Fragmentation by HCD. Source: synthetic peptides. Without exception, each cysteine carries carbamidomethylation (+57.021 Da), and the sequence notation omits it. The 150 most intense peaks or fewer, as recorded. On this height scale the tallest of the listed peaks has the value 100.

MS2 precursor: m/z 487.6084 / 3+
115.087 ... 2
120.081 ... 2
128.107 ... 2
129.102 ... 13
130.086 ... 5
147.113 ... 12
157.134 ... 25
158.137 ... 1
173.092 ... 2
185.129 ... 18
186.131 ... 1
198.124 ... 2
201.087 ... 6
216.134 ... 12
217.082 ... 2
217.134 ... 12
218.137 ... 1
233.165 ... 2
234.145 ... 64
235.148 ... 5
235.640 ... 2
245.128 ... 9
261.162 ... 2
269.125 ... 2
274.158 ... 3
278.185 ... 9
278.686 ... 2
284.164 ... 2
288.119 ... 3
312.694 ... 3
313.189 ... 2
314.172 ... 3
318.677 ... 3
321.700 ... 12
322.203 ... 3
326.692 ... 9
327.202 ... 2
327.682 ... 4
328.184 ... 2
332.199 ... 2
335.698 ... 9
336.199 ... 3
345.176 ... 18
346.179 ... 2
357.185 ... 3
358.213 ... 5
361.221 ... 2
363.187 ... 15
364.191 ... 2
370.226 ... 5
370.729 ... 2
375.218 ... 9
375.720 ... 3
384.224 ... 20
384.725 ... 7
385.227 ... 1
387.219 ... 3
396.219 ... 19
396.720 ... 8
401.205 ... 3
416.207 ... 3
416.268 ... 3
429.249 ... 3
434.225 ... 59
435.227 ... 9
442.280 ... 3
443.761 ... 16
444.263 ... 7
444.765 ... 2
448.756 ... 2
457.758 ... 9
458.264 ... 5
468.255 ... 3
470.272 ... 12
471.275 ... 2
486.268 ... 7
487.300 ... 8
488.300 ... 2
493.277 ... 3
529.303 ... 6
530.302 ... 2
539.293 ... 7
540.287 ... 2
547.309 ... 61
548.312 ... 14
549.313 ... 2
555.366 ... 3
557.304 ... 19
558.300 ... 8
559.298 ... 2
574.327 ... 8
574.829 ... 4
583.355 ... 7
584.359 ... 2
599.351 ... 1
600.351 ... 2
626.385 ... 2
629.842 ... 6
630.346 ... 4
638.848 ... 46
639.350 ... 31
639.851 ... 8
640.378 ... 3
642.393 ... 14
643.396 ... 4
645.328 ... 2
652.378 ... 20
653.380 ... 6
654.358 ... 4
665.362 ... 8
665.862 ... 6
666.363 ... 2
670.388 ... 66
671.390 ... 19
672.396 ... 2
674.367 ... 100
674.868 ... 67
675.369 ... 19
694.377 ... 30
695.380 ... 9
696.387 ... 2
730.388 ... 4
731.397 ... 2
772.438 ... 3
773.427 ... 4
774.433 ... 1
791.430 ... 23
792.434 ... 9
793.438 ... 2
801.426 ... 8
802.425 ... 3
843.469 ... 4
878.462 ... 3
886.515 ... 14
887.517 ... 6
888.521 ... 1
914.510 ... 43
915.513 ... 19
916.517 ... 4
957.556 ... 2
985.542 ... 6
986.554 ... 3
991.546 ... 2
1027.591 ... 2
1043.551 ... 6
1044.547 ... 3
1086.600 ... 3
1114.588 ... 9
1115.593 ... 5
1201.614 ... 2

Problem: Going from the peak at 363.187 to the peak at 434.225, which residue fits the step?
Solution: The spacing of 71.038 matches alanine (A), whose residue mass is 71.037.

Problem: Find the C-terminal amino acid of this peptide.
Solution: Lysine, i.e. K.

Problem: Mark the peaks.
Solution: 120.081 is immonium F; 129.102 is y1-H2O; 130.086 is y1-NH3; 147.113 is y1; 157.134 is a2; 158.137 is a2 isotope; 173.092 is y3-H2O++; 185.129 is b2; 186.131 is b2 isotope; 201.087 is int. AE; 216.134 is y2-H2O; 217.082 is int. ES; 217.134 is int. PF-CO; 218.137 is int. PF-CO isotope; 233.165 is int. FL-CO; 234.145 is y2; 235.148 is y2 isotope; 235.640 is b4++; 245.128 is int. PF; 261.162 is int. FL; 274.158 is y5++; 288.119 is int. AES; 314.172 is b3; 326.692 is b6-H2O++; 332.199 is int. FLA; 335.698 is b6++; 336.199 is b6++ isotope; 345.176 is y3-H2O; 346.179 is y3-H2O isotope; 357.185 is int. AER; 358.213 is int. PFL; 363.187 is y3; 364.191 is y3 isotope; 375.218 is b7-H2O++; 375.720 is b7-H2O++ isotope; 384.224 is b7++; 384.725 is b7++ isotope; 385.227 is b7++ 2nd isotope; 396.219 is y7++; 396.720 is y7++ isotope; 401.205 is int. LAES; 429.249 is int. PFLA; 434.225 is y4; 435.227 is y4 isotope; 442.280 is a4; 448.756 is b8-H2O++; 457.758 is b8++; 458.264 is b8++ isotope; 470.272 is b4; 471.275 is b4 isotope; 486.268 is int. ERLS; 529.303 is y5-H2O; 530.302 is y5-H2O isotope; 547.309 is y5; 548.312 is y5 isotope; 549.313 is y5 2nd isotope; 574.327 is y10++; 574.829 is y10++ isotope; 583.355 is b5; 584.359 is b5 isotope; 629.842 is y11-H2O++; 630.346 is y11-H2O++ isotope; 638.848 is y11++; 639.350 is y11++ isotope; 639.851 is y11++ 2nd isotope; 642.393 is a6; 643.396 is a6 isotope; 645.328 is int. PFLAES; 652.378 is b6-H2O; 653.380 is b6-H2O isotope; 665.362 is y12-H2O++; 665.862 is y12-H2O++ isotope; 666.363 is y12-H2O++ 2nd isotope; 670.388 is b6; 671.390 is b6 isotope; 672.396 is b6 2nd isotope; 674.367 is y12++; 674.868 is y12++ isotope; 675.369 is y12++ 2nd isotope; 694.377 is y6; 695.380 is y6 isotope; 696.387 is y6 2nd isotope; 773.427 is y7-H2O; 774.433 is y7-H2O isotope; 791.430 is y7; 792.434 is y7 isotope; 793.438 is y7 2nd isotope; 878.462 is y8; 886.515 is a8; 887.517 is a8 isotope; 888.521 is a8 2nd isotope; 914.510 is b8; 915.513 is b8 isotope; 916.517 is b8 2nd isotope; 991.546 is y9; 1027.591 is b9

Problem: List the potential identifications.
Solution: LAERLSPFLAESK [secure, 99%]

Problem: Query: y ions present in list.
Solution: y1, y2, y3, y4, y5, y6, y7, y8, y9, y10, y11 and y12.

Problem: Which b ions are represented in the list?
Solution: b2, b3, b4, b5, b6, b7, b8 and b9.